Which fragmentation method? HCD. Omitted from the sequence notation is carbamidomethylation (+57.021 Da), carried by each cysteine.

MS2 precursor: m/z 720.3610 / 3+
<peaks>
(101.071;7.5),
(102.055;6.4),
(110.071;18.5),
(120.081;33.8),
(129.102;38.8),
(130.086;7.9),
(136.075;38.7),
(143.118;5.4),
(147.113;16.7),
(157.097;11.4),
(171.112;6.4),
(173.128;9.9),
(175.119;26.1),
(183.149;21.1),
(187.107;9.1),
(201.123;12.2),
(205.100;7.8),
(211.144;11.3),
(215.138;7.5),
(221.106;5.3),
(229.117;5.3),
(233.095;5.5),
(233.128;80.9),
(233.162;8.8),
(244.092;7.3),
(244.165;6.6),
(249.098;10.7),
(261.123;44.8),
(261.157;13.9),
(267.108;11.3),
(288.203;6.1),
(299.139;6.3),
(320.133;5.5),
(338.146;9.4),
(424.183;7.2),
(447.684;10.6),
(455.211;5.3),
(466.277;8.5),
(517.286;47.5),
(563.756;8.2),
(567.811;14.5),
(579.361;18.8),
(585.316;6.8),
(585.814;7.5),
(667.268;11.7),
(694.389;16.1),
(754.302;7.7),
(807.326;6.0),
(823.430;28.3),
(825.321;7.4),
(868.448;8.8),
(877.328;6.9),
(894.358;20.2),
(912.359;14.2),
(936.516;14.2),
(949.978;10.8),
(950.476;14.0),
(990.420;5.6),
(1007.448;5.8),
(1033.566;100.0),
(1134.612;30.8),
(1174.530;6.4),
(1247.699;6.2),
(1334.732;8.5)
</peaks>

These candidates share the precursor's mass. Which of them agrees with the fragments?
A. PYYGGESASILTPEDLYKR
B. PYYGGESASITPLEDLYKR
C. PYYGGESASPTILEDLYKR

PYYGGESASITPLEDLYKR, option B.

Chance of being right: 0.99
Labelled peaks: {"imm. E": 102.055, "imm. Y": 136.075, "internal SI-CO": 173.128, "y1": 175.119, "internal PL-CO": 183.149, "internal SI": 201.123, "internal PL": 211.144, "internal IT": 215.138, "internal DL": 229.117, "a2": 233.128, "internal GGE": 244.092, "b2": 261.123, "b3": 424.183, "internal PLED": 455.211, "y3": 466.277, "y8 2+": 517.286, "y9 2+": 567.811, "y4": 579.361, "b6": 667.268, "y5": 694.389, "b7": 754.302, "b8-H2O": 807.326, "y6": 823.430, "y16 2+": 868.448, "b9-H2O": 894.358, "y7": 936.516, "y17 2+": 949.978, "y17 2+ isotope": 950.476, "b10-H2O": 1007.448, "y8": 1033.566, "y9": 1134.612, "y10": 1247.699, "y11": 1334.732}